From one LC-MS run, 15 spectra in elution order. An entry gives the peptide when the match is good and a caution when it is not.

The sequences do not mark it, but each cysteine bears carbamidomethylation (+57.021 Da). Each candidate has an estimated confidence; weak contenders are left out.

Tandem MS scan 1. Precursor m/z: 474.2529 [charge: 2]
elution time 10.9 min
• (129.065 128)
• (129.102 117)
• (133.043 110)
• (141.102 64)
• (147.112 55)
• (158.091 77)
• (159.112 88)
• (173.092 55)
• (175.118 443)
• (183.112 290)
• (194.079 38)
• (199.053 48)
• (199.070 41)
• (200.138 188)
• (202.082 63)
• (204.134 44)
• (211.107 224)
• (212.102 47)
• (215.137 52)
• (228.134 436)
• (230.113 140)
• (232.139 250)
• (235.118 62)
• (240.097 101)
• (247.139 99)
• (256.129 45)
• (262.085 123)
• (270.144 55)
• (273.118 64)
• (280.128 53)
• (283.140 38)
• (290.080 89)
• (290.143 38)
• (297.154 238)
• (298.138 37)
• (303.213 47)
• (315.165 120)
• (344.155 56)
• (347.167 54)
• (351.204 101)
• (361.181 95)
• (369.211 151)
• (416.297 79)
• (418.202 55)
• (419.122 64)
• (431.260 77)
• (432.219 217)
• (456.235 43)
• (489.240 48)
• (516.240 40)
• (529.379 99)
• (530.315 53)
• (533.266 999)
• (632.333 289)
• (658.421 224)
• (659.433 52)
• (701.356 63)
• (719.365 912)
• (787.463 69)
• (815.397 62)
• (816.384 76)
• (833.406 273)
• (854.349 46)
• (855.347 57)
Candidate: CEEIIRK 90%
Calculated mass: 946.4906 Da | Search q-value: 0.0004 | Neutral mass: 946.491 Da
Annotated peaks: y(1)-H2O (129.102); a(1) (133.043); y(1) (147.112); a(2) (262.085); b(2) (290.080); y(2) (303.213); y(3) (416.297); b(3) (419.122); y(4) (529.379); y(5) (658.421); y(6) (787.463)

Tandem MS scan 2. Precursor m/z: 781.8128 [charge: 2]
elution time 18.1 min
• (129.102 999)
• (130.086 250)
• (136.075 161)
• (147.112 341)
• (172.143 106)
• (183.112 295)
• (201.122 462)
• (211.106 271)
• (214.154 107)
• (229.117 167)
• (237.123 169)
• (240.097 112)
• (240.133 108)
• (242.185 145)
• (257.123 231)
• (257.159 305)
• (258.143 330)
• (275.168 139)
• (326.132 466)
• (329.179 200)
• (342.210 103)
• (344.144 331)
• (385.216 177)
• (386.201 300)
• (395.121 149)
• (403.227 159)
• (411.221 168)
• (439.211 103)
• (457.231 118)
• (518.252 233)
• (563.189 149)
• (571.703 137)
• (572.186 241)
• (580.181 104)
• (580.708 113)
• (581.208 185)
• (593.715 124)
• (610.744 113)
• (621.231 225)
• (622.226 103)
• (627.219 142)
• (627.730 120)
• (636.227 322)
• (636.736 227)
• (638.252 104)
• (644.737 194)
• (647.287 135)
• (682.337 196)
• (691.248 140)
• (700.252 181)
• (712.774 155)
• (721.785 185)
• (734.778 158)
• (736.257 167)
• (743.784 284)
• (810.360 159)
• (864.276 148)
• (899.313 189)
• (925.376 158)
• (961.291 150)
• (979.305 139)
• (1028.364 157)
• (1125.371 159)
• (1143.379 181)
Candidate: EVDLKDYEDQQK + an iron(III) ion in place of three protons (+52.911 Da) (site open) 90%
Protein: Fibrinogen alpha chain (FGA, P02671) | Species: Homo sapiens | Neutral mass: 1561.611 Da
Annotated peaks: y(1)-H2O (129.102); y(1)-NH3 (130.086); imm Y (136.075); y(1) (147.112); a(2) (201.122); b(2)-H2O (211.106); b(2) (229.117); internal LK (242.185); internal QQ (257.123); y(2)-H2O (257.159); y(2)-NH3 (258.143); y(2) (275.168); b(3)-H2O (326.132); b(3) (344.144); y(3)-H2O (385.216); y(3)-NH3 (386.201); y(3) (403.227); b(4)-H2O (439.211); b(4) (457.231); y(4) (518.252); b(9)-H2O 2+ (571.703); b(9)-NH3 2+ (572.186); b(9) 2+ (580.708); b(10)-NH3 2+ (636.227); b(10) 2+ (644.737); y(5) (647.287); b(11)-NH3 2+ (700.252); y(6) (810.360); b(7)-NH3 (899.313); y(7)-NH3 (961.291); b(9)-NH3 (1143.379)

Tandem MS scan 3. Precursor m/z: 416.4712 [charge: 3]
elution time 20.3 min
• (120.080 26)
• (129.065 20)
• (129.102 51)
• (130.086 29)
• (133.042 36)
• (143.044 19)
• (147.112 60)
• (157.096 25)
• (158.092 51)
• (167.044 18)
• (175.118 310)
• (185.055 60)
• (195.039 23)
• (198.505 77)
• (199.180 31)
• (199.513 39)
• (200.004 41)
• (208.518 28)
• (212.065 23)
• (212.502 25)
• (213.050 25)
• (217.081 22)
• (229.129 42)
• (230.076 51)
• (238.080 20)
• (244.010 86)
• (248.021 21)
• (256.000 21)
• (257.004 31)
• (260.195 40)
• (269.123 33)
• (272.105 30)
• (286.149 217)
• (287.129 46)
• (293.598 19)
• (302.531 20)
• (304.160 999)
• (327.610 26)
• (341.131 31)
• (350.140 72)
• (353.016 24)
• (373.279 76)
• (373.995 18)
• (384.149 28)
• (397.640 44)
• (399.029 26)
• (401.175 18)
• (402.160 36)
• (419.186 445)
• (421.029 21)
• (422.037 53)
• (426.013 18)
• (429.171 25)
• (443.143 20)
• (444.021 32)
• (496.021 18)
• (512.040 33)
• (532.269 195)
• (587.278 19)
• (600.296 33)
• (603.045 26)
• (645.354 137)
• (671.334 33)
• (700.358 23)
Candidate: DNCCILDER plus an iron(III) ion in place of three protons (+52.911 Da), site not determined 90%
Protein: Fibrinogen gamma chain (FGG, P02679) | Species: Homo sapiens | Neutral mass: 1246.392 Da
Annotated peaks: imm C(cam) (133.042); y(1)-NH3 (158.092); y(1) (175.118); y(2)-H2O (286.149); y(2) (304.160); y(3)-H2O (401.175); y(3)-NH3 (402.160); y(3) (419.186); y(4) (532.269); b(4) (603.045); y(5) (645.354)

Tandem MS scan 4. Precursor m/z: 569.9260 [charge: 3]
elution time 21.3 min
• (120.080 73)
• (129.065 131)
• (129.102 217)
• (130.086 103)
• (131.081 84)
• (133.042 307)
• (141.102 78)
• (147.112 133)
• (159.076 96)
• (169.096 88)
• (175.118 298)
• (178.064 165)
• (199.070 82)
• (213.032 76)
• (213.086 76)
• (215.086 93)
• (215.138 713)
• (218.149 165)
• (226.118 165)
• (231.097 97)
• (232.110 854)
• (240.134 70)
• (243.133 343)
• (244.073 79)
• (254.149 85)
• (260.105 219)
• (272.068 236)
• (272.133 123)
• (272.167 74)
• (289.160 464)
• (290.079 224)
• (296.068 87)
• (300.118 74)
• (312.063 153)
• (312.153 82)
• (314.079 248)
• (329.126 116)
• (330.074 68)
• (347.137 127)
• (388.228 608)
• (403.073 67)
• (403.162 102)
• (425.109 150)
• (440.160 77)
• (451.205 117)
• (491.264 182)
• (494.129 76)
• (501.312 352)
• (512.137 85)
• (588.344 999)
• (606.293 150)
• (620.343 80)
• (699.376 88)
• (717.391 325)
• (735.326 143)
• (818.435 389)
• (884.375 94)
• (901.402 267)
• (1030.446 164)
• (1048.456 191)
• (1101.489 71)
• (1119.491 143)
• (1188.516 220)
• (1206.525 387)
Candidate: IECVSAET[Dehydrated]TEDCIAK 40%; else IECVSAETT[Dehydrated]EDCIAK 40%; else IECVSAE[Dehydrated]TTEDCIAK 5%
These differ only in where the modification sits.
Protein: Serotransferrin (TF, P02787) | Species: Homo sapiens | Neutral mass: 1706.756 Da
Annotated peaks (best match): y(1)-H2O (129.102); y(1)-NH3 (130.086); imm C(cam) (133.042); y(1) (147.112); a(2) (215.138); y(2) (218.149); b(2) (243.133); internal CVS-H2O (329.126); internal CVS (347.137); b(3) (403.162); y(8)-H2O 2+ (451.205); y(4) (491.264); y(5) (606.293); y(6) (735.326); y(8)-H2O (901.402); y(9)-H2O (1030.446); y(9) (1048.456); y(10)-H2O (1101.489); y(10) (1119.491); y(11)-H2O (1188.516); y(11) (1206.525)

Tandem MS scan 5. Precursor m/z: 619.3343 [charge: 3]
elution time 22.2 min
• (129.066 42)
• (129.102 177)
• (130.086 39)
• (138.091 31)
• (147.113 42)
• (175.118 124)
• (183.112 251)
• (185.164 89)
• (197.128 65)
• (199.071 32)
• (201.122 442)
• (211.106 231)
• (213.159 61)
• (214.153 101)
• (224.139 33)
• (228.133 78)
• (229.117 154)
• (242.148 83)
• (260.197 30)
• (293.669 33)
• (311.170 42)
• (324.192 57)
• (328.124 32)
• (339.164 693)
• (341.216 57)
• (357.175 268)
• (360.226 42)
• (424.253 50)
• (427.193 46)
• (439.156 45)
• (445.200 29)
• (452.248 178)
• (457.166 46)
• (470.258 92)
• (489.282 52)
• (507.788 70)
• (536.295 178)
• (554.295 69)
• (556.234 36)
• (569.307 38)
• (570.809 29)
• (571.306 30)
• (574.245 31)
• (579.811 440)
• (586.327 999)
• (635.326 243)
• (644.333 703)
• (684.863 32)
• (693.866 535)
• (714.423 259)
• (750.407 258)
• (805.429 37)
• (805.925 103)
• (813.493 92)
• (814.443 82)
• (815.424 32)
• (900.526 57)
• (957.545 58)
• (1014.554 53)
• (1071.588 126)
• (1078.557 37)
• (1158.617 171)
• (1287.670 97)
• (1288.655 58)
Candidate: LAGVEEVSCLR[Methyl]PREAR 15%; else LAGVEEVSCLRPR[Methyl]EAR 15%; else LAGVEEVSCLRPRE[Methyl]AR 10%; else something unlisted 60%
These differ only in where the modification sits.
Neutral mass: 1854.981 Da
Annotated peaks (best match): y(1) (175.118); a(3) (214.153); b(3)-H2O (224.139); internal AGV (228.133); b(3) (242.148); b(4) (341.216); internal AGVE (357.175); b(5)-H2O (452.248); b(5) (470.258); y(8) 2+ (536.295); y(9)-H2O 2+ (570.809); y(9)-NH3 2+ (571.306); y(9) 2+ (579.811); y(11)-H2O 2+ (684.863); y(11) 2+ (693.866); b(14) 2+ (805.925); y(8) (1071.588); y(9) (1158.617)

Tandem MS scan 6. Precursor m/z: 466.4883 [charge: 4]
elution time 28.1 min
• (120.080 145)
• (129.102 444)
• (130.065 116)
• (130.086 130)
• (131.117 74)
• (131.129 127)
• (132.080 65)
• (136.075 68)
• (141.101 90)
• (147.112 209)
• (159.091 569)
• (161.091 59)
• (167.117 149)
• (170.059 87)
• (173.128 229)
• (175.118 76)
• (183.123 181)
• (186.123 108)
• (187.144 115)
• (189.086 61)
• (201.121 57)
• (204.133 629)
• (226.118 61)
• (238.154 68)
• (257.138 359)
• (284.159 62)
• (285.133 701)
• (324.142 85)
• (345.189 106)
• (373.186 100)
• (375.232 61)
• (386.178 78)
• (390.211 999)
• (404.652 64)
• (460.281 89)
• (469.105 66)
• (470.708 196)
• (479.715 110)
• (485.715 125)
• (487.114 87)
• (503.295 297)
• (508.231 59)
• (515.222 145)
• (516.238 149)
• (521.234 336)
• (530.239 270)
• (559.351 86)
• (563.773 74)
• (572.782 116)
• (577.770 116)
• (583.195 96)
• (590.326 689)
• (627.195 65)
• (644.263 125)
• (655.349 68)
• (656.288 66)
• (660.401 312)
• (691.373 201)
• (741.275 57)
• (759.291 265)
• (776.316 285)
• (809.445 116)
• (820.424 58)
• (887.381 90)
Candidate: HFTEEDKATITSLWGK 99%
Calculated mass: 1861.9210 Da | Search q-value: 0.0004 | Neutral mass: 1861.924 Da
Annotated peaks: imm F (120.080); y(1)-H2O (129.102); y(1)-NH3 (130.086); y(1) (147.112); imm W (159.091); internal TS-CO (161.091); internal SL-CO (173.128); y(2)-H2O (186.123); internal TS (189.086); internal SL (201.121); y(2) (204.133); a(2) (257.138); b(2) (285.133); y(3)-NH3 (373.186); b(3) (386.178); y(3) (390.211); b(8)-H2O 2+ (470.708); b(8) 2+ (479.715); y(4) (503.295); b(4) (515.222); b(9)-H2O 2+ (521.234); b(9) 2+ (530.239); b(10)-H2O 2+ (577.770); y(5) (590.326); b(5) (644.263); y(6) (691.373); b(6)-H2O (741.275); b(6) (759.291); b(7) (887.381)

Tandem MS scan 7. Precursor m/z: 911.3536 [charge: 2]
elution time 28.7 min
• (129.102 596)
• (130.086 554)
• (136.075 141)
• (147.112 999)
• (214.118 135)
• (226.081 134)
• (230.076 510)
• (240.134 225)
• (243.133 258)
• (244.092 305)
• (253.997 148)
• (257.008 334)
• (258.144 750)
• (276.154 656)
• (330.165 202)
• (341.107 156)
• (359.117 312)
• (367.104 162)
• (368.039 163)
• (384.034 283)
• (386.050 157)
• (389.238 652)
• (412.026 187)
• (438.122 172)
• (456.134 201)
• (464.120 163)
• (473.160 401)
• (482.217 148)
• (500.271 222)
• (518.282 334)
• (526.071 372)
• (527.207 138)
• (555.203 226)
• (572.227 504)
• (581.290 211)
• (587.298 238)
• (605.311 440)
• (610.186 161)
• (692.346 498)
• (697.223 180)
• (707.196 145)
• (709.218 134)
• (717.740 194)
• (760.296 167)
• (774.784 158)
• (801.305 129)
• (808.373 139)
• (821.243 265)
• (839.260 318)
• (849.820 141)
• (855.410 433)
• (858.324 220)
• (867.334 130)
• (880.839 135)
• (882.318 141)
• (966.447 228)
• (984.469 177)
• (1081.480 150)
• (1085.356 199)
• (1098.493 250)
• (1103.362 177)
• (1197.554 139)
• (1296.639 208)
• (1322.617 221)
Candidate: DNENVVNEYSSELEK and an iron(III) ion in place of three protons (+52.911 Da), position not fixed by the fragments 90%
Protein: Fibrinogen beta chain (FGB, P02675) | Species: Homo sapiens | Neutral mass: 1820.693 Da
Annotated peaks: y(1)-H2O (129.102); y(1)-NH3 (130.086); imm Y (136.075); y(1) (147.112); internal NV (214.118); internal NE-H2O (226.081); b(2) (230.076); internal EL (243.133); internal NE (244.092); y(2)-H2O (258.144); y(2) (276.154); internal SEL (330.165); a(3) (384.034); y(3) (389.238); b(3) (412.026); y(4)-H2O (500.271); y(4) (518.282); b(4) (526.071); y(5)-H2O (587.298); y(5) (605.311); y(6) (692.346); b(6)-NH3 (707.196); y(7) (855.410); y(8)-H2O (966.447); y(9)-NH3 (1081.480); y(9) (1098.493); y(10) (1197.554); y(11) (1296.639)

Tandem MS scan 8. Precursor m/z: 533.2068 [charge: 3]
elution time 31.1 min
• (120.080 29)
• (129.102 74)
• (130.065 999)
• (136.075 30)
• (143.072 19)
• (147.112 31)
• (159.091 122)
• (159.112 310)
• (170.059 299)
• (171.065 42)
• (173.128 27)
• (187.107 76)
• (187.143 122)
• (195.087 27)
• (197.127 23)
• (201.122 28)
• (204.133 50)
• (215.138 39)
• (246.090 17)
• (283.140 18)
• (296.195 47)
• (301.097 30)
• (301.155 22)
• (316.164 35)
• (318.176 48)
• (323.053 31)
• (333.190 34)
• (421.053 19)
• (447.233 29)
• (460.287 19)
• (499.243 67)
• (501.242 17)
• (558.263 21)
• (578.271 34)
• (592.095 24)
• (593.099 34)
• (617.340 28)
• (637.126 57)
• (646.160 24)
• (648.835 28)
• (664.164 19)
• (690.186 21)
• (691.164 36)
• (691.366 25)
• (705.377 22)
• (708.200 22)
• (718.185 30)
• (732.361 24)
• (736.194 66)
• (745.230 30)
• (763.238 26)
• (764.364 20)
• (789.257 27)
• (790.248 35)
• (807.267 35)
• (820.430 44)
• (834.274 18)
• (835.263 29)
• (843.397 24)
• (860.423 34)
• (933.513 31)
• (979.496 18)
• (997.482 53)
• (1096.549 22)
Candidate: HGTDDGVVWMNWK + an iron(III) ion in place of three protons (+52.911 Da) (site open) 40%; else something unlisted 60%
Neutral mass: 1596.599 Da
Annotated peaks: y(1)-H2O (129.102); y(1) (147.112); imm W (159.091); b(2) (195.087); y(2)-NH3 (316.164); y(2) (333.190); y(3) (447.233); y(4) (578.271)

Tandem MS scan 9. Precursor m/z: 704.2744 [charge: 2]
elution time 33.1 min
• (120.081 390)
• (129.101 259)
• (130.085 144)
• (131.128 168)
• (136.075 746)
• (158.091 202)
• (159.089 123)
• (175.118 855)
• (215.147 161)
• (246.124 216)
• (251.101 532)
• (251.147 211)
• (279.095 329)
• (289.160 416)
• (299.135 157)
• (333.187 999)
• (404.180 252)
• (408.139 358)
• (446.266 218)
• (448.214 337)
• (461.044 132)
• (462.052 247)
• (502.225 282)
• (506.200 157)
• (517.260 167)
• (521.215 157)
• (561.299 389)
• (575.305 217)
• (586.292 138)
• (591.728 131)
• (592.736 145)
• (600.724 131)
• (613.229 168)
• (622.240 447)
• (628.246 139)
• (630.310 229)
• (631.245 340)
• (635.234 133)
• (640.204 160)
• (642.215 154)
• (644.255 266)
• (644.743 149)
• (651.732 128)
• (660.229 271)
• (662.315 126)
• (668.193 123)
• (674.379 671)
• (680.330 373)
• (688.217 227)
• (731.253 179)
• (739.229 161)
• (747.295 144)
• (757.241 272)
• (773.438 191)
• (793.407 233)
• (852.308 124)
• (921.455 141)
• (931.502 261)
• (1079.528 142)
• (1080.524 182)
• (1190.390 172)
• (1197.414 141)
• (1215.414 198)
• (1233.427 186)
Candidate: none found
Neutral mass: 1406.534 Da

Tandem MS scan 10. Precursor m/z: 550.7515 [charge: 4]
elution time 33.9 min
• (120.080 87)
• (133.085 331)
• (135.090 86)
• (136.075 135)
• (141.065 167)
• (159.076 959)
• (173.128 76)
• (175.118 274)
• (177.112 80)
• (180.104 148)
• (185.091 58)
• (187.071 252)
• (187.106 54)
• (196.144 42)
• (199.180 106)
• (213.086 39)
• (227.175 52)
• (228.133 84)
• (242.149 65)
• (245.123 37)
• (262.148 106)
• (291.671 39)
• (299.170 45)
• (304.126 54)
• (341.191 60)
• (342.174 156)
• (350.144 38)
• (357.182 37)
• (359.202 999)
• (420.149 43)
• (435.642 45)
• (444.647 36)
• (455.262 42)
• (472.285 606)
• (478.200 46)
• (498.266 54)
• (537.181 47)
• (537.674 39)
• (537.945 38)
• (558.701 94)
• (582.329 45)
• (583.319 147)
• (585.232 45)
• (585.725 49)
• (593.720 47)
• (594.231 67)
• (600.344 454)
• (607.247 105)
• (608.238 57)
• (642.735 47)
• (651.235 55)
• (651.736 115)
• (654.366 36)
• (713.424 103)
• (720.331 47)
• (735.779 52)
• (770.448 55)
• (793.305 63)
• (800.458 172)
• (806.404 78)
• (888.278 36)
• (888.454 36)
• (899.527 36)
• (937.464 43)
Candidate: DAPDHQELNLDVSLQLPSR with an iron(III) ion in place of three protons (+52.911 Da); the site is not settled 90%
Protein: Complement C3 (C3, P01024) | Species: Homo sapiens | Neutral mass: 2198.977 Da
Annotated peaks: a(2) (159.076); y(1) (175.118); y(3) 2+ (180.104); internal PS (185.091); b(2) (187.071); internal VS (187.106); internal PD (213.086); y(4)-NH3 2+ (228.133); internal LQ (242.149); y(2)-NH3 (245.123); y(2) (262.148); y(5)-H2O 2+ (291.671); y(3)-H2O (341.191); y(3)-NH3 (342.174); internal PDH (350.144); y(3) (359.202); y(4)-NH3 (455.262); y(4) (472.285); internal PDHQ (478.200); b(9) 2+ (537.181); y(5)-H2O (582.329); y(5)-NH3 (583.319); b(10) 2+ (593.720); y(5) (600.344); b(11) 2+ (651.235); y(6) (713.424); y(7) (800.458); y(8) (899.527)

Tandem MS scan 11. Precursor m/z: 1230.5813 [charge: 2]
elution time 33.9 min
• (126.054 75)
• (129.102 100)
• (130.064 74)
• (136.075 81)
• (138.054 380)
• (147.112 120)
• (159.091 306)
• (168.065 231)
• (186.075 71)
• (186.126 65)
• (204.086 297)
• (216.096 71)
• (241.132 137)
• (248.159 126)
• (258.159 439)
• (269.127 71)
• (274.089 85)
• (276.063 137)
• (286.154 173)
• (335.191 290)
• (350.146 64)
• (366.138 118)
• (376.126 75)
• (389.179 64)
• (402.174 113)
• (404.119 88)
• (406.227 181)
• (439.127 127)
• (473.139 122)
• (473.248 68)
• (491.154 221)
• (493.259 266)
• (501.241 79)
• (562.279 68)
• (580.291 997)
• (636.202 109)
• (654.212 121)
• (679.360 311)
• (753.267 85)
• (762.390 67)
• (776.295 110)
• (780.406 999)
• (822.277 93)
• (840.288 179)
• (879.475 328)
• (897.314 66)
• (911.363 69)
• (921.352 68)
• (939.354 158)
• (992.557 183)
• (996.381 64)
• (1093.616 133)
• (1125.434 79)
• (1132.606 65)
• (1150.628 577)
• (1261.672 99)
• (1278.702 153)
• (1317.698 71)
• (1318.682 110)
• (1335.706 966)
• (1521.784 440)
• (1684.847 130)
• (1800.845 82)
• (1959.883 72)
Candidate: DTAM[Oxidation]FFAHWGQGTLVTVSSASTK isolated at M+2 90%
Calculated mass: 2457.1635 Da | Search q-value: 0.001 | Protein: Immunoglobulin gamma-1 heavy chain (P0DOX5) | Species: Homo sapiens | Neutral mass: 2459.148 Da (M+2 peak)
Annotated peaks: y(1)-H2O (129.102); y(1) (147.112); imm W (159.091); y(2) (248.159); y(3) (335.191); y(4) (406.227); y(5) (493.259); y(6)-H2O (562.279); y(6) (580.291); y(7) (679.360); y(8)-H2O (762.390); y(8) (780.406); y(9) (879.475); y(10) (992.557); y(12)-H2O (1132.606); y(12) (1150.628); y(14)-H2O (1317.698); y(14)-NH3 (1318.682); y(14) (1335.706); y(15) (1521.784)

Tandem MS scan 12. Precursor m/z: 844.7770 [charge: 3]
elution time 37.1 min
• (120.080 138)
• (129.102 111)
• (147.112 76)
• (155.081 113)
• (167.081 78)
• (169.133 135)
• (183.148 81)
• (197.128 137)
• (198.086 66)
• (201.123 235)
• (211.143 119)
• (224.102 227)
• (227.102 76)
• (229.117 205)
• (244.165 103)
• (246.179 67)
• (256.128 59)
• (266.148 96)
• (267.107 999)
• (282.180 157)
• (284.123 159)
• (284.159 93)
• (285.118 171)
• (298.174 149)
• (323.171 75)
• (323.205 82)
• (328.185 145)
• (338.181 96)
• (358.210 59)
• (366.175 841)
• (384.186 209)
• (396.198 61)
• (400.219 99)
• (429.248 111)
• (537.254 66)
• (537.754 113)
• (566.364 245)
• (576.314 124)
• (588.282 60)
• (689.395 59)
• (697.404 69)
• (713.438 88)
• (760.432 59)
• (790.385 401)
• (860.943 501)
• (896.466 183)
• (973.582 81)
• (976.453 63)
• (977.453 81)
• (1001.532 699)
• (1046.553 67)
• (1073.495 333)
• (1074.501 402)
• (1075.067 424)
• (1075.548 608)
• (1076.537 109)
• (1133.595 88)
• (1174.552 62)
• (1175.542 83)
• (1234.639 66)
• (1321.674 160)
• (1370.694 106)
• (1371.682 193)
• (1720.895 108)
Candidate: [Carbamyl]-GPSVFPLAPSSKSTSGGTAALGCLVK 85%; else something unlisted 15%
Calculated mass: 2531.3054 Da | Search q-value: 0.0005 | Neutral mass: 2531.309 Da
Annotated peaks: imm F (120.080); y(1)-H2O (129.102); y(1) (147.112); internal PL-CO (183.148); b(2) (198.086); internal PL (211.143); y(2) (246.179); internal APS (256.128); internal PSV-H2O (266.148); b(3)-H2O (267.107); internal PLA (282.180); internal PSV (284.159); b(3) (285.118); internal FPL (358.210); b(4)-H2O (366.175); b(4) (384.186); internal PSSK (400.219); internal FPLA (429.248); y(5) (576.314); y(6) (689.395); y(7) (760.432); y(18) 2+ (860.943); y(19) 2+ (896.466); y(21) 2+ (1001.532); y(11) (1046.553); y(22) 2+ (1075.067); y(12) (1133.595); y(13) (1234.639); y(14) (1321.674); y(18) (1720.895)

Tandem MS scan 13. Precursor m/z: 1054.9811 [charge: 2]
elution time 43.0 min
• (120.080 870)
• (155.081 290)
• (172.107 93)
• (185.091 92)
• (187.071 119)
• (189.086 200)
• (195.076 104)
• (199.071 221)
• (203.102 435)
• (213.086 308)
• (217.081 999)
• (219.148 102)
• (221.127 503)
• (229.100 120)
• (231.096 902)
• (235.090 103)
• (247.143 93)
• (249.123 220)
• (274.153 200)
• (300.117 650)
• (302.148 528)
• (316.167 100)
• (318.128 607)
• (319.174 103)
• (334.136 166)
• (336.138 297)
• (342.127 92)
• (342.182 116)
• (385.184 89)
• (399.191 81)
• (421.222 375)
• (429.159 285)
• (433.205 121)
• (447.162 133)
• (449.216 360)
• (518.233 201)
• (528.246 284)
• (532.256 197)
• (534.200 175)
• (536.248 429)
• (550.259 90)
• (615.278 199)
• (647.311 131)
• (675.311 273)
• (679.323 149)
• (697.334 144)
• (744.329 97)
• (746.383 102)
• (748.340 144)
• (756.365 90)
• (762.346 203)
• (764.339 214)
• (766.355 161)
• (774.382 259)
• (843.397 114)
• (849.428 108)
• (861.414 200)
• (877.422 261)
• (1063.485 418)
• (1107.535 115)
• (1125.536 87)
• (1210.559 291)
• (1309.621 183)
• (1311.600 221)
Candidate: TFPGFFSPMLGEFVSETES 90%
Calculated mass: 2107.9449 Da | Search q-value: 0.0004 | Protein: Fibrinogen alpha chain (FGA, P02671) | Species: Homo sapiens | Neutral mass: 2107.948 Da
Annotated peaks: imm F (120.080); y(2)-H2O (217.081); a(2) (221.127); y(2) (235.090); b(2) (249.123); internal FPG (302.148); y(3)-H2O (318.128); internal GEF (334.136); y(3) (336.138); internal PML (342.182); b(4)-H2O (385.184); internal GEFV (433.205); y(4)-H2O (447.162); internal FPGF (449.216); internal PMLGE (528.246); b(5)-H2O (532.256); y(5)-H2O (534.200); internal PGFFS (536.248); b(5) (550.259); internal PMLGEF (675.311); b(6)-H2O (679.323); b(6) (697.334); b(7)-H2O (766.355); b(10)-H2O (1107.535); b(10) (1125.536); b(12) (1311.600)

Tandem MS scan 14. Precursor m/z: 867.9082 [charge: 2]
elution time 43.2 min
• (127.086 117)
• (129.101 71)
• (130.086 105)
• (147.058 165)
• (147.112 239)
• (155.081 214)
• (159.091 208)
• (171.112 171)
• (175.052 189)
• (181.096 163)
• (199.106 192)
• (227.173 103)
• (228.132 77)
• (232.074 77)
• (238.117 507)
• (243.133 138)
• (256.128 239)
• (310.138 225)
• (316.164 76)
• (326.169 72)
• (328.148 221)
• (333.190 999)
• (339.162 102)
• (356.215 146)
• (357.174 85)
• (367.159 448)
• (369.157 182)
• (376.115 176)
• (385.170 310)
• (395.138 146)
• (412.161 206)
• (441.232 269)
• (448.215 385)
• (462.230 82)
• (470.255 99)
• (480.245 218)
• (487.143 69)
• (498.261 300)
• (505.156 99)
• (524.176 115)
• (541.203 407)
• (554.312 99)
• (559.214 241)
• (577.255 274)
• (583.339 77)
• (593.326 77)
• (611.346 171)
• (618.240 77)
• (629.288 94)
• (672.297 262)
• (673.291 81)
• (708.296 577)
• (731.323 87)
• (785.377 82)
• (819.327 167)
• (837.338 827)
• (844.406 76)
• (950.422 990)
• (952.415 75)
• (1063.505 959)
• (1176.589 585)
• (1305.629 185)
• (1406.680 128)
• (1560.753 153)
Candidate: [Carbamyl]-MGPTELLIEMEDWK 90%
Calculated mass: 1733.8004 Da | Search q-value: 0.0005 | Protein: Fibrinogen beta chain (FGB, P02675) | Species: Homo sapiens | Neutral mass: 1733.802 Da
Annotated peaks: internal GP-CO (127.086); y(1)-H2O (129.101); y(1)-NH3 (130.086); a(1) (147.058); y(1) (147.112); internal GP (155.081); imm W (159.091); internal PT-CO (171.112); b(1) (175.052); internal PT-H2O (181.096); internal PT (199.106); internal LL (227.173); b(2) (232.074); internal GPT-H2O (238.117); internal EL (243.133); internal GPT (256.128); internal PTE-H2O (310.138); y(2)-NH3 (316.164); internal PTE (328.148); y(2) (333.190); internal ELL (356.215); internal MED (376.115); internal GPTE (385.170); b(4)-H2O (412.161); internal PTEL (441.232); y(3) (448.215); internal EMED (505.156); b(5)-H2O (541.203); internal PTELL (554.312); b(5) (559.214); y(4) (577.255); b(6) (672.297); y(5) (708.296); b(7) (785.377); y(6)-H2O (819.327); y(6) (837.338); y(7) (950.422); y(8) (1063.505); y(9) (1176.589); y(10) (1305.629); y(11) (1406.680); y(13) (1560.753)

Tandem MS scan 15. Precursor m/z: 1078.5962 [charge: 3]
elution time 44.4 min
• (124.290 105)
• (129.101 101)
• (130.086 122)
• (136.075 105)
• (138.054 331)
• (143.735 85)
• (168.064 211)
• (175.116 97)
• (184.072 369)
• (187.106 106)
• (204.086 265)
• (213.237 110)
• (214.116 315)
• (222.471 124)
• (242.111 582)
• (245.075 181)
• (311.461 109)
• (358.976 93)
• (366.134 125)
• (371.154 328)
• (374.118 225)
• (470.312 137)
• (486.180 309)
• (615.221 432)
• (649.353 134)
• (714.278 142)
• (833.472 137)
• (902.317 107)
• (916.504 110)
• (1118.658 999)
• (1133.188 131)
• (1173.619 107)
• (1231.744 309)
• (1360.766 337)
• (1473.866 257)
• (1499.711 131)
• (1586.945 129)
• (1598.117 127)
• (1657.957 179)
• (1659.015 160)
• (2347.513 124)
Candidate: [Formyl]-GGVEDEVTLSAYITIALLEIPLTVTHPVVR 40%; else something unlisted 60%
Neutral mass: 3232.767 Da
Annotated peaks: imm Y (136.075); y(1) (175.116); a(3) (214.116); b(3) (242.111); internal ED (245.075); b(4) (371.154); internal EDE (374.118); b(5) (486.180); b(6) (615.221); y(10) (1118.658); y(11) (1231.744); y(13) (1473.866); y(14) (1586.945)

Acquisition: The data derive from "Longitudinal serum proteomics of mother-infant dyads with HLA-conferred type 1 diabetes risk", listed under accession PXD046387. The sample was obtained from Homo sapiens. The sample: material: cord blood serum; clinical group: HLA-conferred type 1 diabetes risk; time: birth. Peptides were produced with trypsin as the protease. Mass spectrometer: Q Exactive HF. Fragmentation method: HCD.